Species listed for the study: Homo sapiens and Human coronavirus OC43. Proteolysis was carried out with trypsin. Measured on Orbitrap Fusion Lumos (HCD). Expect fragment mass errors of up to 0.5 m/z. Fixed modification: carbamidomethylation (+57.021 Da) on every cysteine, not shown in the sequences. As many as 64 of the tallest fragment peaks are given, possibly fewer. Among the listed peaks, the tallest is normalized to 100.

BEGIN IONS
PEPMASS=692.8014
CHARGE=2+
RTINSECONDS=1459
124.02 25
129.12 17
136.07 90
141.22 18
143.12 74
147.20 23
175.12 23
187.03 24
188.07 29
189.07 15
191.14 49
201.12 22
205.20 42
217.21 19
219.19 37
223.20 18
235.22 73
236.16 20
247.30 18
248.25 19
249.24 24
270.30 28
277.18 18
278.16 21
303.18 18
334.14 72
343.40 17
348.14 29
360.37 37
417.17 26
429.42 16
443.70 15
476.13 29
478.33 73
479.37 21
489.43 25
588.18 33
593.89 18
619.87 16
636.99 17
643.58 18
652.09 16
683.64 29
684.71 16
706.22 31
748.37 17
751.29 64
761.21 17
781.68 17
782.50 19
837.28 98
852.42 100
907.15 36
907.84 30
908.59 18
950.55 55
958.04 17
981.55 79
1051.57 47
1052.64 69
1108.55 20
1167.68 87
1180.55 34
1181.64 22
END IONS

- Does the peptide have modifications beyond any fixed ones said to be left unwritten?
  Affirmative: oxidation on M2.

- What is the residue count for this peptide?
  The peptide has 12 residues.

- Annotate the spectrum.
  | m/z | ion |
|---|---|
| 147.20 | y1 |
| 248.25 | y2 |
| 706.22 | y6 |
| 837.28 | y7 |
| 950.55 | y8 |
| 1051.57 | y9 |
| 1180.55 | y10 |
| 205.20 | b2 |
| 334.14 | b3 |
| 129.12 | y1-H2O |
| 187.03 | b2-H2O |
| 417.17 | b4-H2O |
| 476.13 | y4 or y8^2 |
| 683.64 | p-H2O^2 |
| 1181.64 | y10+i |

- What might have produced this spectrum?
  {"GM(+15.99)ETIMDDEVTK": "firm, 99%"}

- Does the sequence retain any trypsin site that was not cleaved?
  Zero.

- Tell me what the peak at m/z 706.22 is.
  That peak, m/z 706.22, is y6: the last 6 residues (DDEVTK), charge 1+.